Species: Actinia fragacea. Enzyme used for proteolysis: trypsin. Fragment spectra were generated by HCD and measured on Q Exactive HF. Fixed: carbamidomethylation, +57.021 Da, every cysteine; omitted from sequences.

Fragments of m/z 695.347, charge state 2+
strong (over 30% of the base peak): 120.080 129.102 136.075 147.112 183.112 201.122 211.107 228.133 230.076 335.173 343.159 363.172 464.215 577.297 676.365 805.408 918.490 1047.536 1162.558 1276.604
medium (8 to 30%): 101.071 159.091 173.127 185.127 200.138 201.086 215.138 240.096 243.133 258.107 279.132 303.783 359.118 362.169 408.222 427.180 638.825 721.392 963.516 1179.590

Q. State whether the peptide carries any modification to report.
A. Negative.

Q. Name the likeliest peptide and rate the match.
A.
1. LNDELEVIEGMK (very strong, 99%)

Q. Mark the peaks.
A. 147.112 -> y1 +K, 335.173 -> y3 +GM, 464.215 -> y4 +E, 577.297 -> y5 +I, 676.365 -> y6 +V, 805.408 -> y7 +E, 918.490 -> y8 +L, 1047.536 -> y9 +E, 1162.558 -> y10 +D, 1276.604 -> y11 +N, 228.133 -> b2 +LN, 343.159 -> b3 +D, 129.102 -> y1-H2O, 211.107 -> b2-NH3, 200.138 -> a2, 215.138 -> int EL-CO, 230.076 -> int ND, 243.133 -> int EL, 359.118 -> int NDE

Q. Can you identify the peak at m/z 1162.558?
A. For m/z 1162.558, the assignment is y10: the last 10 residues (DELEVIEGMK), charge 1+.

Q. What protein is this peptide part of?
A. 60 kDa heat shock protein, mitochondrial-like (LOC116296731, A0A6P8HZE9, Actinia tenebrosa), residues 216 to 227.